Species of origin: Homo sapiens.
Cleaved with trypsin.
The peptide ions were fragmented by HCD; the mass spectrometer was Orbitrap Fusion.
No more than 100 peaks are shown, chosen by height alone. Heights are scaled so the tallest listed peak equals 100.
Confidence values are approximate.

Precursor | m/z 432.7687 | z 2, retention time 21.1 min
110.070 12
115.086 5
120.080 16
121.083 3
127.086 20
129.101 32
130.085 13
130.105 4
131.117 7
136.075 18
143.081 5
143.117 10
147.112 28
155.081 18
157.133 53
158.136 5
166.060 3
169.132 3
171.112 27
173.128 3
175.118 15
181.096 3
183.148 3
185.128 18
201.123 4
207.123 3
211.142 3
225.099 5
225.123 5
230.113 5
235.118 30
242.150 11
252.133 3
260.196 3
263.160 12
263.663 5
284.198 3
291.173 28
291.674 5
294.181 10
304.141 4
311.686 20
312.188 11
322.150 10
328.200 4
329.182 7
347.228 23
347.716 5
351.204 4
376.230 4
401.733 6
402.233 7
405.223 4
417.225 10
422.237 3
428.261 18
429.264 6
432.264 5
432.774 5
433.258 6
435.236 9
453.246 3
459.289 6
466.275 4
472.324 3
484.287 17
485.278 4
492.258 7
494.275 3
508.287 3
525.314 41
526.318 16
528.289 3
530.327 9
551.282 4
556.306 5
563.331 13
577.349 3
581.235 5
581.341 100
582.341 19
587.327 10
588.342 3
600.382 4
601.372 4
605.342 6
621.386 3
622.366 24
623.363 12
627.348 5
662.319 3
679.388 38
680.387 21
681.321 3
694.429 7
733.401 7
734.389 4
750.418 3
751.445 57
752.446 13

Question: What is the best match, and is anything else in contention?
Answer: IGLPHSIK (prob. 99%)

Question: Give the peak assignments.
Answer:
  110.070 imm(H)
  129.101 y1-18
  130.085 y1-17
  130.105 y1-18+i
  143.117 a2
  147.112 y1
  171.112 b2
  260.196 y2
  284.198 b3
  291.173 y5^2
  291.674 y5^2+i
  304.141 internal-PHS-18
  322.150 internal-PHS
  347.228 y3
  347.716 y6^2
  376.230 y7^2
  405.223 internal-GLPH
  435.236 internal-LPHS
  466.275 y4-18
  484.287 y4
  563.331 y5-18
  577.349 a6
  581.341 y5
  582.341 y5+i
  587.327 b6-18
  605.342 b6
  694.429 y6
  751.445 y7
  752.446 y7+i

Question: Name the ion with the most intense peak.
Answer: That peak, m/z 581.341, is y5: the last 5 residues (PHSIK), charge 1+.

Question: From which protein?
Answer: RNA-binding protein 39 (RBM39, Q14498), residues 112 to 119.

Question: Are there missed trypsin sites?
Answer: No, none.